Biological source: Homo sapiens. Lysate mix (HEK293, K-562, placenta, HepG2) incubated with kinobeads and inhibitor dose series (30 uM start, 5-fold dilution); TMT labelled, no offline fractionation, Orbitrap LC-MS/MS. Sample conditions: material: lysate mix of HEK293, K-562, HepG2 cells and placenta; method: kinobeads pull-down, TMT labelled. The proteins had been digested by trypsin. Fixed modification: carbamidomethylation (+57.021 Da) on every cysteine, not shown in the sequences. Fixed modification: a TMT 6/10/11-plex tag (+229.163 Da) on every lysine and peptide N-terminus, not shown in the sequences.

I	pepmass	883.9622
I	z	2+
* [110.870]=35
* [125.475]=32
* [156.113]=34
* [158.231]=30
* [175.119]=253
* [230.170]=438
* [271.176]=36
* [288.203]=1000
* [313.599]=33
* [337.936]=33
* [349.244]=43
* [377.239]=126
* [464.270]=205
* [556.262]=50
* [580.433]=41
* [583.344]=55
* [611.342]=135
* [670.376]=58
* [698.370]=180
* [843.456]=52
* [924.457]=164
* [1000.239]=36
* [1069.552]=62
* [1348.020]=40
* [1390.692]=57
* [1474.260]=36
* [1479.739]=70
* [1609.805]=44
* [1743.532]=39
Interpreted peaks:
175.119,y1 +R
288.203,y2 +I
843.456,y7
1069.552,y9 +PE
1390.692,y12 +SFS
377.239,b1 +F
464.270,b2 +S
611.342,b3 +F
698.370,b4 +S
924.457,b6 +PE
271.176,y2-NH3
349.244,a1
583.344,a3
670.376,a4
556.262,int. PTLED
230.170,whole tag
Sequences that fit: {"FSFSPEPTLEDIR": "99%"}
Modifications: only the fixed ones; Formula: C78[13C]4H124N17[15N]O25; Precursor mass error: +0.5 ppm; Explained intensity: 85%; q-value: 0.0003; Organism: Homo sapiens; Observed mass: 1765.910 Da; Order not fixed by the main ion series: P5-E6, P7-D11